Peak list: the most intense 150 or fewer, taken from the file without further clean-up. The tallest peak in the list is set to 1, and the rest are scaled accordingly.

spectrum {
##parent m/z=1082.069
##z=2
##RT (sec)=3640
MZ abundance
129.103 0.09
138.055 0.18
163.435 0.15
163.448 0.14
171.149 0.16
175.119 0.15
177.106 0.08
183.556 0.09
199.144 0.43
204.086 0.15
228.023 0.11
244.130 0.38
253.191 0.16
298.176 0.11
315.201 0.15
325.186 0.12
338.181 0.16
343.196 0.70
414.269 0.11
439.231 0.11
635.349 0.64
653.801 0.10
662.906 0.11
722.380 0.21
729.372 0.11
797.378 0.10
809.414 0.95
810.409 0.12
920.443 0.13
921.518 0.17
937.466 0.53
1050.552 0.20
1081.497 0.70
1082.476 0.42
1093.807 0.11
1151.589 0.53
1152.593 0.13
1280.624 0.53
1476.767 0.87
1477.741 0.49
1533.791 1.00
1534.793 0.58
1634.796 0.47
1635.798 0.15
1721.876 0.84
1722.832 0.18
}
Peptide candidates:
  VVSGVSTGPVETLQSSPVTYR (high, 99%)
Modifications: none | Molecular formula: C94H155N25O33 | Monoisotopic mass: 2162.1219 Da | Observed mass: 2162.123 Da | Order taken from the database: S3-G4, S6-T7, P9-V10, P17-V18
Labelled peaks: 175.119 y(1) | 338.181 y(2) | 439.231 y(3) | 635.349 y(5) | 722.380 y(6) | 809.414 y(7) | 937.466 y(8) | 1050.552 y(9) | 1151.589 y(10) | 1280.624 y(11) | 1476.767 y(13) | 1533.791 y(14) | 1721.876 y(16) | 199.144 b(2) | 343.196 b(4) | 920.443 y(8)-NH3 | 325.186 b(4)-H2O | 171.149 a(2) | 315.201 a(4) | 244.130 int. VSG | 298.176 int. PVT | 1152.593 y(10) iso1 | 1534.793 y(14) iso1

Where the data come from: Source species: Sus scrofa domesticus. Sample details: strain: primary endometrial cells; material: extracellular vesicles from cell culture medium; medium: DMEM without fetal bovine serum. Cleavage enzyme: trypsin. Instrument | Q Exactive.